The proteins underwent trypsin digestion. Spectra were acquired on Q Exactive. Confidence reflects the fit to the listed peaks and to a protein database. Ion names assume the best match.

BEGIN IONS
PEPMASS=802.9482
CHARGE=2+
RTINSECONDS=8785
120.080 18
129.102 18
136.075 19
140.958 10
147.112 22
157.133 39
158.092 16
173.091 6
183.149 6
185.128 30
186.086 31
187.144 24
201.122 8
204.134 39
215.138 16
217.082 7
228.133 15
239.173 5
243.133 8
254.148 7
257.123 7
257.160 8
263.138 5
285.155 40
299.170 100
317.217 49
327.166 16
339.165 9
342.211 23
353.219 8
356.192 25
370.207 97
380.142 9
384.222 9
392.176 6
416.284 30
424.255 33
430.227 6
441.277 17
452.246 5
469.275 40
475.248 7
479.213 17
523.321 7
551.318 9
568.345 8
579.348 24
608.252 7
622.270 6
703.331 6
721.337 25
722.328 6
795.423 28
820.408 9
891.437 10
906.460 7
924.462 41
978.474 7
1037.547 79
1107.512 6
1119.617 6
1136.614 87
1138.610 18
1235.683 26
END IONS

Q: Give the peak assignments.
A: {"147.112": "y1 +K", "204.134": "y2 +G", "317.217": "y3 +L", "416.284": "y4 +V", "579.348": "y5 +Y", "795.423": "y7 +SE", "924.462": "y8 +E", "1037.547": "y9 +L", "1136.614": "y10 +V", "1235.683": "y11 +V", "185.128": "b2 +AL", "299.170": "b3 +N", "370.207": "b4 +A", "469.275": "b5 +V", "568.345": "b6 +V", "129.102": "y1-H2O", "906.460": "y8-H2O", "452.246": "b5-NH3", "551.318": "b6-NH3", "157.133": "a2", "342.211": "a4", "441.277": "a5", "158.092": "internal NA-CO", "186.086": "internal NA", "215.138": "internal LE-CO", "217.082": "internal ES", "228.133": "internal LN", "243.133": "internal LE", "263.138": "internal YV", "285.155": "internal NAV", "380.142": "internal SEY", "384.222": "internal NAVV", "479.213": "internal SEYV", "136.075": "Imm-Y"}

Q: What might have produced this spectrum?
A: ALNAVVLESEYVLGK [0.99]

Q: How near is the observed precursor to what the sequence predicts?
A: Expected m/z 802.9483; deviation -0.2 ppm.

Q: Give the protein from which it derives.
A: Copper-transporting ATPase (CCC2, P38995), residues 688 to 702.

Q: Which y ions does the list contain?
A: y1, y2, y3, y4, y5, y7, y8, y9, y10 and y11.

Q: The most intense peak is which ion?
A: The annotation at m/z 299.170 is b3, which stands for the first 3 residues (ALN), charge 1+.